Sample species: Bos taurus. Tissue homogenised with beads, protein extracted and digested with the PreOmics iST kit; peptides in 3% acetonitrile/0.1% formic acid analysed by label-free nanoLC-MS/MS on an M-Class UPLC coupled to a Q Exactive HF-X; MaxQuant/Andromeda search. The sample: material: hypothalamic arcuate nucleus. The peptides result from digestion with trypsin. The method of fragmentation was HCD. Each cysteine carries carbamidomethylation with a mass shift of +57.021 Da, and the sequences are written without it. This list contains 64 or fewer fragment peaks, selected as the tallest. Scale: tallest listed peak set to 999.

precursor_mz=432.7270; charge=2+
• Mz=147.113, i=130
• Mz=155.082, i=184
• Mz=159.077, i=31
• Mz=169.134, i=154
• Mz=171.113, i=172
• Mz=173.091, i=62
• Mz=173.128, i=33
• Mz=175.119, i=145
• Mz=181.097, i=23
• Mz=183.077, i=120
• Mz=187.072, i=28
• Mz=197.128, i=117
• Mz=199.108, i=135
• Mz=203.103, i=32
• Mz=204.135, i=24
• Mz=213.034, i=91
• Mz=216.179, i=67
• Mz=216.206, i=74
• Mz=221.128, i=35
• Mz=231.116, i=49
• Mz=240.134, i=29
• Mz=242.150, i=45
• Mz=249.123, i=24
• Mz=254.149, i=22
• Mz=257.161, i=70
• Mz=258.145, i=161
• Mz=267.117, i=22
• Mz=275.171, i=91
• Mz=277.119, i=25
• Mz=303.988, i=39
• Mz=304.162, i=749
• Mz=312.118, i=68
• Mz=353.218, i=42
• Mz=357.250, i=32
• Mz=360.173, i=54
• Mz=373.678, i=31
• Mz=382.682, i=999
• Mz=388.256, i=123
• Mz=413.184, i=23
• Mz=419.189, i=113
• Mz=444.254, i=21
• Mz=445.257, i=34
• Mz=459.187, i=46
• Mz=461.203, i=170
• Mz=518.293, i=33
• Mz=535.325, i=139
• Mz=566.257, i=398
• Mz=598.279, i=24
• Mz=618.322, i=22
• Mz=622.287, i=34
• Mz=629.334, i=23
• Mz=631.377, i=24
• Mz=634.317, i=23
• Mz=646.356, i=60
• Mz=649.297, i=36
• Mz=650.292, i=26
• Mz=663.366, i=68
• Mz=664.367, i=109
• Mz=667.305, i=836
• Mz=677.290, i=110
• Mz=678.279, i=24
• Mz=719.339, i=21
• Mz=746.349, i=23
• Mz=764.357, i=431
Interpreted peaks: [(147.113, "y_1"), (173.091, "a_2"), (183.077, "b_2-H2O"), (257.161, "y_2-H2O"), (258.145, "y_2-NH3"), (275.171, "y_2"), (312.118, "b_3-H2O"), (388.256, "y_3"), (459.187, "b_4-H2O"), (518.293, "y_4-NH3"), (535.325, "y_4"), (646.356, "y_5-H2O"), (664.367, "y_5")]
Interpretation: EAEFLQK, secure, 99%
PTMs: none; Calculated monoisotopic mass: 863.4389 Da; Error: +0.7 ppm; Matched intensity: 17%; Cleavages seen: 5 of 6; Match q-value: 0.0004; Neutral mass: 863.439 Da; Residues whose order the peaks leave open: E1-A2